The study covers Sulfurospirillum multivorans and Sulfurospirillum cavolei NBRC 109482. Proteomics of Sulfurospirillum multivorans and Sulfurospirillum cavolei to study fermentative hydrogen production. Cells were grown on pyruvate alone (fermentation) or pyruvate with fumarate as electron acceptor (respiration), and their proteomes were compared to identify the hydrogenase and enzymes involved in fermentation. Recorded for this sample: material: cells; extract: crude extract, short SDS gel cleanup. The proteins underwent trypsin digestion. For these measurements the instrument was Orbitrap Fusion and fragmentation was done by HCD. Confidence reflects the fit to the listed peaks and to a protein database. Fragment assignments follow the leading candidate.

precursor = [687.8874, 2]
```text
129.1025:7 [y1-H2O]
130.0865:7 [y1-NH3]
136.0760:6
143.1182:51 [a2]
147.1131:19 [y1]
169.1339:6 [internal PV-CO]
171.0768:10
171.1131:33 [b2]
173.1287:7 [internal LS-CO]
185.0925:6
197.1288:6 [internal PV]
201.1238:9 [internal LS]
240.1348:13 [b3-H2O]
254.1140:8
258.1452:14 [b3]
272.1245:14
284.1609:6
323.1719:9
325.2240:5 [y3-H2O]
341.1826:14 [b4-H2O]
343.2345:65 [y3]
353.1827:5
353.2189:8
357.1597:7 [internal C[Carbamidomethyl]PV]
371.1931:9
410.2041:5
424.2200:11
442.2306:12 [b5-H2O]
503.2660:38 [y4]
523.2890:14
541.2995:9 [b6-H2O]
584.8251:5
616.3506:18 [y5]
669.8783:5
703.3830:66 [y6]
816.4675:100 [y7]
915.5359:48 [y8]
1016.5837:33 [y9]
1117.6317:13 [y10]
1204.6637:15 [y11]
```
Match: GLSTTVLSLC[Carbamidomethyl]PVK
Probability correct: 99%
Runners-up: -
Modified residues: carbamidomethylation on C10
Calculated mass: 1373.7588 Da
Explained intensity: 84%
Cleavages seen: 10 of 12
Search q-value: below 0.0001
Source protein: Fumarate reductase flavoprotein subunit (frdA, A0AA86AJI6)
Position in protein: 28-40
Protein's organism: Sulfurospirillum multivorans
Neutral mass: 1373.760 Da
Residues the ladder does not order: G1-L2, P11-V12